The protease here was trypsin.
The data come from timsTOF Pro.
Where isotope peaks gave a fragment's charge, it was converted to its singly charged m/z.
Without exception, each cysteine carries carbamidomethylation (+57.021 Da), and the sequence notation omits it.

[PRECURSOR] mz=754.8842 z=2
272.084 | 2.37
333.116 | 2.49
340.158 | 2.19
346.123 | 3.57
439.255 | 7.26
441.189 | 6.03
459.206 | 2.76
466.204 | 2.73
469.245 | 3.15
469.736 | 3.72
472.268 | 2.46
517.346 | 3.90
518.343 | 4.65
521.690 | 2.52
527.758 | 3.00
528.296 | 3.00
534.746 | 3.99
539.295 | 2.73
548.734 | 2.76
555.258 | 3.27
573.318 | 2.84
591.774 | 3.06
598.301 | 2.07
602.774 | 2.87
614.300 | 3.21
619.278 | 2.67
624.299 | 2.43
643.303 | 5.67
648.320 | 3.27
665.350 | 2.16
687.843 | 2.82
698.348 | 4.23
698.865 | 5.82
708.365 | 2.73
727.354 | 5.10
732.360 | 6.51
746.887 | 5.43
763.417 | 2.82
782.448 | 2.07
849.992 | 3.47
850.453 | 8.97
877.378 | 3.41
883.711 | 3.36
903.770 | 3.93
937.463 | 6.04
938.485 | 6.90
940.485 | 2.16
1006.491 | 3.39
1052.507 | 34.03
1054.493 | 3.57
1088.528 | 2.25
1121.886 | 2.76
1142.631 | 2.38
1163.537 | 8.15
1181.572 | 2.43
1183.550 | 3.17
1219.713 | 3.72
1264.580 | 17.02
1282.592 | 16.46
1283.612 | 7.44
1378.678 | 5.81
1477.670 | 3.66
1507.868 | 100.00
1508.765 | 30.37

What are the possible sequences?
* LLTEN[Deamidated]SSMDTLKR - firm, 98%

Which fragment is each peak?
mz,ion
439.255,b4-H2O
469.245,y8++
517.346,y4
555.258,b5-NH3
698.348,y12++
763.417,y6
850.453,y7
937.463,y8
1052.507,y9
1163.537,y10-H2O
1264.580,y11-H2O
1282.592,y11
1378.678,y12-NH3
1508.765,parent

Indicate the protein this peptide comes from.
Tektin-5 (Tekt5, G5E8A8), residues 163 to 175.

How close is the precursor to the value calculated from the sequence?
Computed m/z 754.8849, giving -0.9 ppm error.

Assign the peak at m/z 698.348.
m/z 698.348, ion y12++, the last 12 residues (LTENSSMDTLKR), charge 2+.

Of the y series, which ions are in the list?
y4, y6, y7, y8, y9, y11 and y12.